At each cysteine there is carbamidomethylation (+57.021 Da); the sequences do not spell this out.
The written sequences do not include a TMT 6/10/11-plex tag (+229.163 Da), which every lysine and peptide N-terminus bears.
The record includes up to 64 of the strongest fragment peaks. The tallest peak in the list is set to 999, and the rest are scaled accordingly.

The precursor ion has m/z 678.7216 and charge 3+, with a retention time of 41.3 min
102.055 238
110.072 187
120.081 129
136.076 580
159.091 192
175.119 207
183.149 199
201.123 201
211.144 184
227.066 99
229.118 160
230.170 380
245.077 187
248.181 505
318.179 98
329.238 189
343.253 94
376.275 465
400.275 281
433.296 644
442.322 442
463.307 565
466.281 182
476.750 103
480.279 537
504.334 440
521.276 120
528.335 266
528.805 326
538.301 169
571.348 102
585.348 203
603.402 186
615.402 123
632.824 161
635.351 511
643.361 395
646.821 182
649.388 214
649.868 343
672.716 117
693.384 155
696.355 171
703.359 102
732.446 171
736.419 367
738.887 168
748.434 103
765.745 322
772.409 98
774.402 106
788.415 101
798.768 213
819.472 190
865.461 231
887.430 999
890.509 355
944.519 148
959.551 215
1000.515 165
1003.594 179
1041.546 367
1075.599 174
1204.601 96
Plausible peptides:
1) RYPAIEPLESWSK | 0.99
Modified residues: only the fixed ones
Chemical formula: C89[13C]8H150N20[15N]2O25
Monoisotopic mass: 2033.1352 Da
Cleavages seen: 7 of 12
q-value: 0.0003
Species: Oceanidesulfovibrio marinus
Order not shown by the fragments: R1-E6
Identified fragments:
102.055 238 E immonium
110.072 187 ?
120.081 129 ?
136.076 580 Y immonium
159.091 192 W immonium
175.119 207 ?
183.149 199 ?
201.123 201 ?
211.144 184 ?
227.066 99 ?
229.118 160 ?
230.170 380 cleaved tag
245.077 187 ?
248.181 505 ?
318.179 98 ?
329.238 189 ?
343.253 94 ?
376.275 465 y1
400.275 281 ?
433.296 644 ?
442.322 442 ?
463.307 565 y2
466.281 182 ?
476.750 103 ?
480.279 537 b6 2+
504.334 440 ?
521.276 120 ?
528.335 266 ?
528.805 326 b7 2+
538.301 169 y7 2+
571.348 102 ?
585.348 203 b8 2+
603.402 186 ?
615.402 123 ?
632.824 161 ?
635.351 511 ?
643.361 395 ?
646.821 182 ?
649.388 214 y3
649.868 343 b9 2+
672.716 117 precursor-H2O 3+
693.384 155 b10 2+
696.355 171 ?
703.359 102 ?
732.446 171 ?
736.419 367 y4
738.887 168 ?
748.434 103 ?
765.745 322 ?
772.409 98 ?
774.402 106 ?
788.415 101 ?
798.768 213 ?
819.472 190 ?
865.461 231 y5
887.430 999 ?
890.509 355 ?
944.519 148 ?
959.551 215 b6
1000.515 165 ?
1003.594 179 ?
1041.546 367 ?
1075.599 174 y7
1204.601 96 ?

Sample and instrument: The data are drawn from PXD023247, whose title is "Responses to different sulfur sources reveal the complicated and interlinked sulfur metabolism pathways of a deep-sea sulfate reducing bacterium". The specimen is from Oceanidesulfovibrio marinus. Recorded for this sample: run type: fraction series; strain: CS1; material: cells. Digest: trypsin. Note that the data were acquired on Q Exactive Plus with HCD fragmentation.